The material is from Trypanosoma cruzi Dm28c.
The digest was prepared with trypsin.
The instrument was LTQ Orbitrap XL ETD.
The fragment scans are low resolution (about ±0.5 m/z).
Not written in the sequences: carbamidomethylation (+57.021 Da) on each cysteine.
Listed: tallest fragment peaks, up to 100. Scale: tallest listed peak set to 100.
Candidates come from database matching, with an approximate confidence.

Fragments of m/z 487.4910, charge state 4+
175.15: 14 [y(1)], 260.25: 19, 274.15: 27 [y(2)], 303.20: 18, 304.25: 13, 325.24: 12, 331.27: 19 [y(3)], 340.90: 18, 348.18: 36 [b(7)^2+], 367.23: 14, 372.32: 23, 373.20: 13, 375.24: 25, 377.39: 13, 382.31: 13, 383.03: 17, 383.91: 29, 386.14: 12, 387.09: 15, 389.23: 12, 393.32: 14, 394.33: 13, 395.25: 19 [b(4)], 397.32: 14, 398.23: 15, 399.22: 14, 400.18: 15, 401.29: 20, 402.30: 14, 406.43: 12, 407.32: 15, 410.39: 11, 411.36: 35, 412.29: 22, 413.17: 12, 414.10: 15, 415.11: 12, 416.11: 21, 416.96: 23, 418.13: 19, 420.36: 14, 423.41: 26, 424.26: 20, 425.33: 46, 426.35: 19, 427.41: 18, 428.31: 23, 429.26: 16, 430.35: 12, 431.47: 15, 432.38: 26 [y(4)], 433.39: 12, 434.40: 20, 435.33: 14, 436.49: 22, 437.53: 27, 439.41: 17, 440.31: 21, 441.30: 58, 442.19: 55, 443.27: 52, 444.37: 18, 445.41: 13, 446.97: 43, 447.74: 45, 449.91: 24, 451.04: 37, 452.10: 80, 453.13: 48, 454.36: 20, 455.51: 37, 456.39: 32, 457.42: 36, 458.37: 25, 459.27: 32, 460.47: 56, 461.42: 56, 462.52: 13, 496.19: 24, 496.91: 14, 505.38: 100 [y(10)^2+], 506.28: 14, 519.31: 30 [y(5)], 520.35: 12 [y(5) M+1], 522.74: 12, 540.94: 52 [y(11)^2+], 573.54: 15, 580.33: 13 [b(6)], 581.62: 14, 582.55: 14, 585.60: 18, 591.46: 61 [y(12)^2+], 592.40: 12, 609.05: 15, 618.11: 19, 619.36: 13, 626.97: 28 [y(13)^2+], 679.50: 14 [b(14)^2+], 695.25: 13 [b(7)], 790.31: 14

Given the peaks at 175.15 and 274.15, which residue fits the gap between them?
Peak-to-peak difference 99.00; matches valine (V), residue mass 99.07.

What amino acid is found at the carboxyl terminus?
R (arginine).

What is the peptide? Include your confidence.
1. SVHANADATAPHNAASTGVR 99%

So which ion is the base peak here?
m/z: 505.38 | Ion: y(10)^2+ | Description: the last 10 residues (PHNAASTGVR), charge 2+

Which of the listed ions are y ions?
y1, y2, y3, y4, y5, y10, y11, y12 and y13.

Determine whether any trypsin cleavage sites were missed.
No missed cleavages.